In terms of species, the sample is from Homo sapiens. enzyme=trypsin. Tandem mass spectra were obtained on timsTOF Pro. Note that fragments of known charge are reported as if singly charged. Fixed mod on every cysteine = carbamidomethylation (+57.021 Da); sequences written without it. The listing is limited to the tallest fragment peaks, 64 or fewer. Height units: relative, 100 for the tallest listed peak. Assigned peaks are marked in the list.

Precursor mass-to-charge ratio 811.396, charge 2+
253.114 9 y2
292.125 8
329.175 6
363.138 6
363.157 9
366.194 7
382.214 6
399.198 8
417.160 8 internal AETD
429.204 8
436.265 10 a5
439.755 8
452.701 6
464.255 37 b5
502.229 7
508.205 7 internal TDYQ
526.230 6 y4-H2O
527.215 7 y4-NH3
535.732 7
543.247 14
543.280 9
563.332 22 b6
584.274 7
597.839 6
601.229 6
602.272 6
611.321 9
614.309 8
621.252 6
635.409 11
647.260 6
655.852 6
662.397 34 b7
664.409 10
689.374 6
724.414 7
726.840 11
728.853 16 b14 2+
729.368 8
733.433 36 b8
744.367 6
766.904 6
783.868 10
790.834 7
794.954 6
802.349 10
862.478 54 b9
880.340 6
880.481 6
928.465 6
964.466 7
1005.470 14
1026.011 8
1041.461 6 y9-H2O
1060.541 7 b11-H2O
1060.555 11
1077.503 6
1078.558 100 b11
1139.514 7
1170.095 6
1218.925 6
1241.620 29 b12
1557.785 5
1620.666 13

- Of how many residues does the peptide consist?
  The peptide is 15 residues long.

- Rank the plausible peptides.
    GAVHVVVAETDYQSF	99%